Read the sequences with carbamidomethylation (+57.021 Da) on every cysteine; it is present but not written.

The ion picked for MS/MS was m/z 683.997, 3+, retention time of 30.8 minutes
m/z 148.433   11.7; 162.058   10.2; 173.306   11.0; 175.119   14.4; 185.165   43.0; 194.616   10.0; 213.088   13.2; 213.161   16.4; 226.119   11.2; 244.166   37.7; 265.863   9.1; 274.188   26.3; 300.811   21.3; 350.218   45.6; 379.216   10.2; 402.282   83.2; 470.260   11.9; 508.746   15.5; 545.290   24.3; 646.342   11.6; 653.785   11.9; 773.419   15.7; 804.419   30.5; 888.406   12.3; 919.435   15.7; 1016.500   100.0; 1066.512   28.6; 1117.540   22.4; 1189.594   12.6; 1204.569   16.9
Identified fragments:
402.28: y_3 +VRK
646.34: y_5 +ED
804.42: y_7 +SA
919.44: y_8 +D
1016.50: y_9 +P
508.75: y_9++
1117.54: y_10 +T
1204.57: y_11 +S
213.16: b_2 +VL
350.22: b_3 +H
185.17: a_2
ID: VLHAQCHSTPDSAEDVRK
How sure: 0.99
Calculated mass: 2048.9698 Da
Bonds covered: 9 of 17
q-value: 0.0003
Protein: Alpha-2-HS-glycoprotein (Ahsg, P24090)
Location: 127-144
Organism: Rattus norvegicus
Observed mass: 2048.969 Da
Order not fixed by the main ion series: V1-L2, A4-H7, S12-A13, E14-D15, V16-K18

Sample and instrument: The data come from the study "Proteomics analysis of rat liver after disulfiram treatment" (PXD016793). The sample was taken from Rattus norvegicus. Conditions of this sample: strain: Sprague-Dawley; material: liver; treatment: disulfiram; dose: 100 mg/kg body weight; medium: standard diet; time: 12 weeks. Proteins were subjected to digestion with trypsin. Mass spectrometer Q Exactive, fragmentation HCD.